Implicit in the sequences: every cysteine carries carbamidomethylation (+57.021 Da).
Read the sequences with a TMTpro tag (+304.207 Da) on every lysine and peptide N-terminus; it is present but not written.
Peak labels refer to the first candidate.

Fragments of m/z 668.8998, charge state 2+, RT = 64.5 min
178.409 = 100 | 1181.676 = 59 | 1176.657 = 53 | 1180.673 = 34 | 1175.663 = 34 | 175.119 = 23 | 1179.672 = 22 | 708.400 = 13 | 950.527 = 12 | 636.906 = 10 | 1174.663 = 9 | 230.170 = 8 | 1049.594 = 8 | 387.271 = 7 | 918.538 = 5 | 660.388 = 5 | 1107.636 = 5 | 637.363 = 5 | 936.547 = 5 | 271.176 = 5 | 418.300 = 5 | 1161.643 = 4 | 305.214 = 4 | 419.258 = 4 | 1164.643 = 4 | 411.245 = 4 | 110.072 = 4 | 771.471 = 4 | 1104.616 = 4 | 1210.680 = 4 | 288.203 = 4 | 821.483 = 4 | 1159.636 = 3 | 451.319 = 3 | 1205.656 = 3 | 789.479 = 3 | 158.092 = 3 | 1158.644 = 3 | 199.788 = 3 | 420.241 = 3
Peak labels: y(1) at 175.119, b(4) at 708.400, b(6) at 950.527, b(7) at 1049.594, y(3) at 387.271, y(8) at 918.538, precursor-NH3 2+ at 660.388, b(3) at 637.363, y(2)-NH3 at 271.176, cleaved tag at 305.214, b(1) at 419.258, y(7) at 771.471, y(2) at 288.203, b(5) at 821.483, y(1)-NH3 at 158.092
Shortlist:
- NFAALEVLR	0.99
Modifications: only the fixed ones
Chemical formula: C55[13C]7H102N14[15N]2O16
Monoisotopic mass: 1335.7835 Da
Mass error: +1.1 ppm
Explained intensity: 21%
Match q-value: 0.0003
Protein's organism: Homo sapiens
Observed mass: 1335.785 Da

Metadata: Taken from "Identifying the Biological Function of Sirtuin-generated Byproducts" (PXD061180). Taxon: Homo sapiens. Conditions of this sample: strain: HCT116; material: cell lysate; extract: soluble fraction after 48-58 °C heat gradient; multiplexed treatments: water control, O-acetyl-ADP-ribose, ADP-ribose, nicotinamide, NAD, AMP (1 mM each). Protease: trypsin. Fragmentation was carried out by HCD, with Orbitrap Fusion Lumos as the instrument.